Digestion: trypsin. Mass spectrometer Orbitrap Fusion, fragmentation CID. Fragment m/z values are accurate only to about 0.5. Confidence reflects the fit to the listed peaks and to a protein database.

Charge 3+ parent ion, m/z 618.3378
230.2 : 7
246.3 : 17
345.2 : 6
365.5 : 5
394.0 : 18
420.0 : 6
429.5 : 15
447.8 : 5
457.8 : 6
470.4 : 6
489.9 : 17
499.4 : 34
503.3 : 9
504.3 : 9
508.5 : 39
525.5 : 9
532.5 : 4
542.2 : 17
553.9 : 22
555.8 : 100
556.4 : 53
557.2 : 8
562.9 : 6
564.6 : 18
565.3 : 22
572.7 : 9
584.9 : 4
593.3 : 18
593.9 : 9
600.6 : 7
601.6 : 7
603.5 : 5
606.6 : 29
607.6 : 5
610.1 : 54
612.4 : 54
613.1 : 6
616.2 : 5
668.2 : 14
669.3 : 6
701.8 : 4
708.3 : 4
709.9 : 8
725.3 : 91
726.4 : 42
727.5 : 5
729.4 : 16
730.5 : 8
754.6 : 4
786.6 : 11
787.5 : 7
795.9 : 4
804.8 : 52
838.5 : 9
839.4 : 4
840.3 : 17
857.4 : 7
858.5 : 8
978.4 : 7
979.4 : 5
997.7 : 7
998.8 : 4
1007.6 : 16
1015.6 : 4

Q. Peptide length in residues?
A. Length: 15 residues.

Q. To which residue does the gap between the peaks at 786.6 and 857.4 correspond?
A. The gap amounts to 70.8; the matching residue is alanine (A) at residue mass 71.0.

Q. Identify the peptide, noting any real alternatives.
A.
- [+229.1629]-C[+57.0215]LLLGAGTLGC[+57.0215]YVAR 0.99

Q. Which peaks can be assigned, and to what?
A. 246.3 y2, 345.2 y3, 394.0 b5^2+, 420.0 y7^2+, 429.5 b6^2+, 457.8 b7^2+, 470.4 y8^2+, 489.9 y9-H2O^2+, 503.3 b2, 508.5 y4 or b8^2+, 525.5 y10-H2O^2+, 553.9 y11-H2O^2+, 555.8 b9-H2O^2+, 562.9 y11^2+, 593.3 b10^2+, 612.4 precursor-H2O^3+, 668.2 y5, 669.3 y5 isotope, 725.3 y6, 726.4 y6 isotope, 729.4 b4, 730.5 b4 isotope, 786.6 b5, 787.5 b5 isotope, 804.8 b13^2+, 838.5 y7, 839.4 y7 isotope, 840.3 b14^2+, 857.4 b6, 1015.6 b8